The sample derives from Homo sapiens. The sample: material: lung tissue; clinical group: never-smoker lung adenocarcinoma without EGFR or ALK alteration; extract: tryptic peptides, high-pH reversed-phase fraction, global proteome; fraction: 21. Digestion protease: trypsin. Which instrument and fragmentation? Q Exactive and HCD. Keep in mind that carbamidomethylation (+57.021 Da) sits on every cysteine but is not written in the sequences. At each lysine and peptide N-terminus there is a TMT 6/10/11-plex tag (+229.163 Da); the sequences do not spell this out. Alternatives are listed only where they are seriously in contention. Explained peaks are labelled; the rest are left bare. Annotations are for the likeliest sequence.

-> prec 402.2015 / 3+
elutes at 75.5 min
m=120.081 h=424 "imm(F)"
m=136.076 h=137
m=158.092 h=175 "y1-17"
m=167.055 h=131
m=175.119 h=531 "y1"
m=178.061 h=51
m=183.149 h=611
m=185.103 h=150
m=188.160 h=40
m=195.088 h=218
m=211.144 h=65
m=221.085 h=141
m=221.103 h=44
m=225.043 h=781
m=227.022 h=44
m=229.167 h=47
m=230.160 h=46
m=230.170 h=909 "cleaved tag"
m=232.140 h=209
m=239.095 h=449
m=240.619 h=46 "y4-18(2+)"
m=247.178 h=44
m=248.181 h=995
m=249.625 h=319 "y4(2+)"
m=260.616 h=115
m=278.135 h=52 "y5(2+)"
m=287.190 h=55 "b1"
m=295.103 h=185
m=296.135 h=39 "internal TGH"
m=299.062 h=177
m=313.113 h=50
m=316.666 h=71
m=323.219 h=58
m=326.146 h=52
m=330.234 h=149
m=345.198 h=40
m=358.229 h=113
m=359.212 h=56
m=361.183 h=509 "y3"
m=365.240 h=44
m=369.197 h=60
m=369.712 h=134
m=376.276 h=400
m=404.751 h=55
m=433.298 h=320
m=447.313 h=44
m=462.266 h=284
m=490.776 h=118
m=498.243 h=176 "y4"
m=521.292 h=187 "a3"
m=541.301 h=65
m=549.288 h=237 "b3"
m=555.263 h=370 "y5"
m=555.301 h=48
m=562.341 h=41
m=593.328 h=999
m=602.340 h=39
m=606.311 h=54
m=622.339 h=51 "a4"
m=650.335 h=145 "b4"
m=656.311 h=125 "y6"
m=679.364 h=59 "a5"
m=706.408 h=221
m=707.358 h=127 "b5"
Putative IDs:
1) GDFTGHGER: 99%
Elemental formula: C48[13C]4H78N15[15N]O17
Theoretical neutral mass: 1203.5835 Da
Precursor error: -0.7 ppm
Explained intensity: 36%
Cleavages seen: 6 of 8
Protein: Transcription factor 20 (TCF20, Q9UGU0)
Protein's organism: Homo sapiens
Neutral mass: 1203.583 Da
Order taken from the database: D2-F3, G7-E8